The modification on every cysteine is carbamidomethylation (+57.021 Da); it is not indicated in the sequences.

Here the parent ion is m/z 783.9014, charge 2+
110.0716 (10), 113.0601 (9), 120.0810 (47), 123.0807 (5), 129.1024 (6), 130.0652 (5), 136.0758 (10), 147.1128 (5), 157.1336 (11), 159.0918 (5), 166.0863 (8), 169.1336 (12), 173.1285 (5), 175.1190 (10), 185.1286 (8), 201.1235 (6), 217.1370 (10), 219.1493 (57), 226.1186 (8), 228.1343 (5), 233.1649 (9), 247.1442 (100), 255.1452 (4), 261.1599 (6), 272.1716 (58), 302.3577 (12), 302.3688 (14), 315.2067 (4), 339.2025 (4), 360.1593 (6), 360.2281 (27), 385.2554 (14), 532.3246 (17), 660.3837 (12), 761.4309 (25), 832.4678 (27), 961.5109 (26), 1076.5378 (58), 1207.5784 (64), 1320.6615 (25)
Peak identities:
120.0810	imm F
175.1190	y1
219.1493	a2
233.1649	int. FI-CO
247.1442	b2
255.1452	y2-NH3
261.1599	int. FI
272.1716	y2
360.1593	int. IMD
360.2281	b3
385.2554	y3
532.3246	y4
660.3837	y5
761.4309	y6
832.4678	y7
961.5109	y8
1076.5378	y9
1207.5784	y10
1320.6615	y11
Matches:
1) VFIMDEATQFLPR | 0.99
Elemental formula: C72H111N17O20S
Precursor error: -1.9 ppm
Bond coverage: 11 of 12
Measured neutral mass: 1565.788 Da

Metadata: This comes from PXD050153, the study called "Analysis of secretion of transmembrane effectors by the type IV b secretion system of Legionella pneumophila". The sample was taken from Legionella pneumophila. Protein cleavage by trypsin. Recorded with HCD fragmentation (instrument: Q Exactive).